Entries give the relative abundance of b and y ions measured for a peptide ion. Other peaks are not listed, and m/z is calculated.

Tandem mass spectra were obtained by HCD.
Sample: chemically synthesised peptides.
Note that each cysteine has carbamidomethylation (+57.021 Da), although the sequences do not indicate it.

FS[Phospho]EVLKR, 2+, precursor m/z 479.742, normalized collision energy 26
* 175.119 -> 919 "y1"
* 258.187 -> 100 "y4^2"
* 303.214 -> 320 "y2"
* 315.074 -> 100 "b2"
* 322.708 -> 170 "y5^2"
* 406.207 -> 170 "y6^2"
* 416.298 -> 919 "y3"
* 515.366 -> 999 "y4"
* 644.409 -> 450 "y5"

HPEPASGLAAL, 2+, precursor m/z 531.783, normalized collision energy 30
* 132.102 -> 290 "y1"
* 203.139 -> 440 "y2"
* 235.119 -> 50 "b2"
* 274.176 -> 50 "y3"
* 338.656 -> 60 "b7^2"
* 364.162 -> 50 "b3"
* 395.198 -> 460 "b8^2"
* 430.717 -> 260 "b9^2"
* 466.235 -> 20 "b10^2"
* 532.251 -> 40 "b5"
* 619.283 -> 30 "b6"
* 676.305 -> 999 "b7"
* 789.389 -> 919 "b8"
* 860.426 -> 759 "b9"
* 931.463 -> 290 "b10"

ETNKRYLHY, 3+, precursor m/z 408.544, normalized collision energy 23
* 182.081 -> 566 "y1"
* 319.140 -> 50 "y2"
* 376.198 -> 67 "y5^2"
* 432.224 -> 17 "y3"
* 440.245 -> 67 "y6^2"
* 453.246 -> 33 "b7^2"
* 497.267 -> 250 "y7^2"
* 521.775 -> 999 "b8^2"
* 547.791 -> 233 "y8^2"
* 595.287 -> 33 "y4"

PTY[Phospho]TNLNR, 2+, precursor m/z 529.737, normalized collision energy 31
* 175.119 -> 140 "y1"
* 199.108 -> 200 "b2"
* 289.162 -> 130 "y2"
* 402.246 -> 90 "y3"
* 442.137 -> 90 "b3"
* 481.211 -> 190 "y7^2"
* 516.289 -> 140 "y4"
* 543.185 -> 60 "b4"
* 617.337 -> 340 "y5"
* 657.228 -> 70 "b5"
* 770.312 -> 40 "b6"
* 860.366 -> 669 "y6"
* 884.355 -> 20 "b7"
* 961.414 -> 999 "y7"

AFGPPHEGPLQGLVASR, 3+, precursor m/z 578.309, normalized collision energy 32
* 175.119 -> 90 "y1"
* 216.632 -> 30 "y4^2"
* 219.113 -> 300 "b2"
* 262.151 -> 70 "y2"
* 273.174 -> 10 "y5^2"
* 276.134 -> 90 "b3"
* 333.188 -> 380 "y3"
* 365.714 -> 20 "y7^2"
* 432.257 -> 549 "y4"
* 445.711 -> 20 "b9^2"
* 502.253 -> 20 "b10^2"
* 545.341 -> 150 "y5"
* 566.283 -> 20 "b11^2"
* 594.793 -> 40 "b12^2"
* 602.362 -> 999 "y6"
* 607.299 -> 20 "b6"
* 632.344 -> 110 "y12^2"
* 680.870 -> 170 "y13^2"
* 729.397 -> 340 "y14^2"
* 730.421 -> 370 "y7"
* 736.341 -> 50 "b7"
* 757.907 -> 799 "y15^2"
* 793.363 -> 80 "b8"
* 831.442 -> 50 "y16^2"
* 843.505 -> 50 "y8"
* 940.557 -> 80 "y9"
* 997.579 -> 230 "y10"
* 1003.500 -> 140 "b10"
* 1126.621 -> 110 "y11"
* 1131.558 -> 20 "b11"
* 1188.580 -> 50 "b12"
* 1263.680 -> 70 "y12"
* 1360.733 -> 150 "y13"